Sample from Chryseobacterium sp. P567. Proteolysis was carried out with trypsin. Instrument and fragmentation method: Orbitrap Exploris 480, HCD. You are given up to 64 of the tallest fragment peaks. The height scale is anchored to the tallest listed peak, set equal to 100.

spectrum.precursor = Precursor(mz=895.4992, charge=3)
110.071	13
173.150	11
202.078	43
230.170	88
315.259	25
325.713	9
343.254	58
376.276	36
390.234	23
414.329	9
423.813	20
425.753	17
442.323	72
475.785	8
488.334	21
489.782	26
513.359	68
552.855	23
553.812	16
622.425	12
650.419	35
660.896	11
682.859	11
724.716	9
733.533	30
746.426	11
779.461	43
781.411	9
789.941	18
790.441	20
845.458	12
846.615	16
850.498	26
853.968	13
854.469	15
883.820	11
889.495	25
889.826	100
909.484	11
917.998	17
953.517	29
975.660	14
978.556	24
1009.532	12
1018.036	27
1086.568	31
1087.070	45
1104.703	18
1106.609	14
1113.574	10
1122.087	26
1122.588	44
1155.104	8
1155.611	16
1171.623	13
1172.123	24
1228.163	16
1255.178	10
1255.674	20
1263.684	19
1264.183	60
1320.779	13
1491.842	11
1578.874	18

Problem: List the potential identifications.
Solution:
#1 [TMT6plex]-LVAHEAQQSGNSEEEIK[TMT6plex]K[TMT6plex] - 99%

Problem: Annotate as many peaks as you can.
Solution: precursor-17^3 at 889.826, intact tag at 230.170, b2 at 442.323, b3 at 513.359, b1 at 343.254, y15^2 M+1 at 1087.070, y16^2 M+1 at 1122.588, b5 at 779.461, y1 at 376.276, b4 at 650.419, y15^2 at 1086.568, y2 at 733.533, y13^2 at 953.517, y14^2 at 1018.036, y16^2 at 1122.087, b7^2 at 489.782, b6 at 850.498, precursor-18^3 at 889.495, a1 at 315.259, b7 at 978.556, y17^2 M+1 at 1172.123, b5^2 at 390.234, y5^2 at 552.855, y4^2 at 488.334, y10^2 M+1 at 790.441, y3^2 at 423.813, y10^2 at 789.941, y10 at 1578.874, y5 at 1104.703, y12^2 at 917.998, b6^2 at 425.753, b8^2 at 553.812, y3 at 846.615, b17^2 M+1 at 1155.611, y11^2 M+1 at 854.469, y4 at 975.660, b8 at 1106.609, H immonium at 110.071, y11^2 at 853.968, y7 at 1320.779, y17^2 at 1171.623, a4 at 622.425, y14-17^2 at 1009.532, y11-17^2 at 845.458, y9^2 at 746.426, y9 at 1491.842, y7^2 at 660.896, b11^2 at 682.859, y12-17^2 at 909.484, y16-17^2 at 1113.574, y15^3 at 724.716, a2 at 414.329, b4^2 at 325.713, y17^3 at 781.411, b17^2 at 1155.104